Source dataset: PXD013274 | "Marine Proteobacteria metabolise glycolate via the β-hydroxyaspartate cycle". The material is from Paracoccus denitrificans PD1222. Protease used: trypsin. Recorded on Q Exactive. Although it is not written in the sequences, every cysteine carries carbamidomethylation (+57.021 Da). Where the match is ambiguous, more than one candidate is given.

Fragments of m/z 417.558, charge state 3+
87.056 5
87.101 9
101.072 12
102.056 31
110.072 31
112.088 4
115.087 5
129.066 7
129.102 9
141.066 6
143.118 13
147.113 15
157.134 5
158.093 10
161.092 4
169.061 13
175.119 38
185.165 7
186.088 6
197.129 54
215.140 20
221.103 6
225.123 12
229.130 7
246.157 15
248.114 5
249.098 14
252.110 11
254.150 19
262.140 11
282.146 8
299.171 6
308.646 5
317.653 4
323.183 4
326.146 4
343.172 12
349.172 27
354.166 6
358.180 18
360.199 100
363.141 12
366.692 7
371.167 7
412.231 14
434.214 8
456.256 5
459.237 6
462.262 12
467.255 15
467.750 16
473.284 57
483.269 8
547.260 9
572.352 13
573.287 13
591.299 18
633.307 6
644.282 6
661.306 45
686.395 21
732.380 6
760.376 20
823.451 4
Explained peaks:
  175.119 y(1) +R
  246.157 y(2) +A
  360.199 y(3) +N
  473.284 y(4) +L
  572.352 y(5) +V
  686.395 y(6) +N
  823.451 y(7) +H
  412.231 y(7)^2
  158.093 y(1)-NH3
  229.130 y(2)-NH3
  343.172 y(3)-NH3
  456.256 y(4)-NH3
  467.750 y(8)-NH3^2
  169.061 b(2)-H2O
  282.146 b(3)-H2O
  547.260 b(5)-H2O
  661.306 b(6)-H2O
  760.376 b(7)-H2O
  102.056 a(1)
  186.088 internal NA
  252.110 internal HN
  299.171 internal GIQ
  87.056 Imm-N
  101.072 Imm-Q
  110.072 Imm-H
  112.088 Imm-R-NH3
Likeliest peptide: EGIQHNVLNAR
P(correct): 99%
Mods: none
Formula: C52H87N19O17
Calculated mass: 1249.6527 Da
Share of listed intensity explained: 55%
Cleavages seen: 7 of 10
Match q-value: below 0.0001
Species: Paracoccus denitrificans
Measured neutral mass: 1249.652 Da
Residues the ladder does not order: E1-Q4